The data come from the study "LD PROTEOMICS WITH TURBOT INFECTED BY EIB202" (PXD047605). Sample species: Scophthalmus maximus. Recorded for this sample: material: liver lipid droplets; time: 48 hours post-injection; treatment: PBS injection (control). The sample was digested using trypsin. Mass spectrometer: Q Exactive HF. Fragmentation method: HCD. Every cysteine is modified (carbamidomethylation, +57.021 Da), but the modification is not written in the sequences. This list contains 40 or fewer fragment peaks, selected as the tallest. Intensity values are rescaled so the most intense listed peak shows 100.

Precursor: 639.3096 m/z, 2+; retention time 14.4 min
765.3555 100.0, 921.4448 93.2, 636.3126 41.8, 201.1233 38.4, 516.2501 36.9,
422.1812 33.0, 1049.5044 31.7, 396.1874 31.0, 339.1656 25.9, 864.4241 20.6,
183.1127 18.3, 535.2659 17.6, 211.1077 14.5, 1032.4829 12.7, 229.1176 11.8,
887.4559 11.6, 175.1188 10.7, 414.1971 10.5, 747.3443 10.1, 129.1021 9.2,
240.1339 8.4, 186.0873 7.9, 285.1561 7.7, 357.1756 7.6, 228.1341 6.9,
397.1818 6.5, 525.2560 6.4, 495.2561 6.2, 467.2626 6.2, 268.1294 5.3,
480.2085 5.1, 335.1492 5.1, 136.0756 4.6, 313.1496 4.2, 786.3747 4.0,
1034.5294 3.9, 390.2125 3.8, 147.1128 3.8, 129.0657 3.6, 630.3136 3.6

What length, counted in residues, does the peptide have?
The peptide has 11 residues.

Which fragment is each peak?
175.1188: y1 +R
335.1492: y2 +C
422.1812: y3 +S
535.2659: y4 +I
636.3126: y5 +T
765.3555: y6 +E
864.4241: y7 +V
921.4448: y8 +G
1049.5044: y9 +Q
525.2560: y9++
229.1176: b2 +EV
357.1756: b3 +Q
414.1971: b4 +G
747.3443: y6-H2O
1032.4829: y9-NH3
516.2501: y9-H2O++
211.1077: b2-H2O
339.1656: b3-H2O
396.1874: b4-H2O
495.2561: b5-H2O
201.1233: a2
186.0873: int QG
228.1341: int VQ
285.1561: int VQG

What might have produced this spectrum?
EVQGVETISCR, high, 99%

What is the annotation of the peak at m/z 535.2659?
The m/z 535.2659 peak is y4, meaning the last 4 residues (ISCR), charge 1+.

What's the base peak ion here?
m/z 765.3555 is y6: the last 6 residues (ETISCR), charge 1+.

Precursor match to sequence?
Calculation gives m/z 639.3114, hence an error of -2.7 ppm.